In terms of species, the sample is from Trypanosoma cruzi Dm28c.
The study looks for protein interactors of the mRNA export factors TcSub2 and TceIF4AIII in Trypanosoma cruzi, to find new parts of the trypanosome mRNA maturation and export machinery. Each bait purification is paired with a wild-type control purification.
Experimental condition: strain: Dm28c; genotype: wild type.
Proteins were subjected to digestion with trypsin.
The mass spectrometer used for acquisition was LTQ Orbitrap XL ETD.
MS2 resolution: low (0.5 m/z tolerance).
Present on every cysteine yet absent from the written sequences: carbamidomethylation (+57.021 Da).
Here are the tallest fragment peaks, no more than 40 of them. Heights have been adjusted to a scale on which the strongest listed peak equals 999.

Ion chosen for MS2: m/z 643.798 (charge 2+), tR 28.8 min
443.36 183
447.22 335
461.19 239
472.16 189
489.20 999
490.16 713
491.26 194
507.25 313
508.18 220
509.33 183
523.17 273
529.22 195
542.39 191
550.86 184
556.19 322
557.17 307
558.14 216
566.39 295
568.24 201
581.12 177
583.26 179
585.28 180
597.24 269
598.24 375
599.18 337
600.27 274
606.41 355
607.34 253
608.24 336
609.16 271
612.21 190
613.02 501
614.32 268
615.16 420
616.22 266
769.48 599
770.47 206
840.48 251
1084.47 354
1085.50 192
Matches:
* TTDEAYYQAPK (90%)
PTMs: none; Molecular formula: C57H83N13O21; Calculated mass: 1285.5826 Da; Intensity explained: 21%; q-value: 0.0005; From protein: Elongation initiation factor 2 alpha subunit (TCDM_00323, V5BSN3); Protein positions: 23-33; Order taken from the database: D3-E4, Q8-K11
Ion assignments:
- y4+, 443.36
- b4+, 447.22
- y5+, 606.41
- y6+, 769.48
- y6+ 13C, 770.47
- y7+, 840.48
- y9+, 1084.47
- y9+ 13C, 1085.50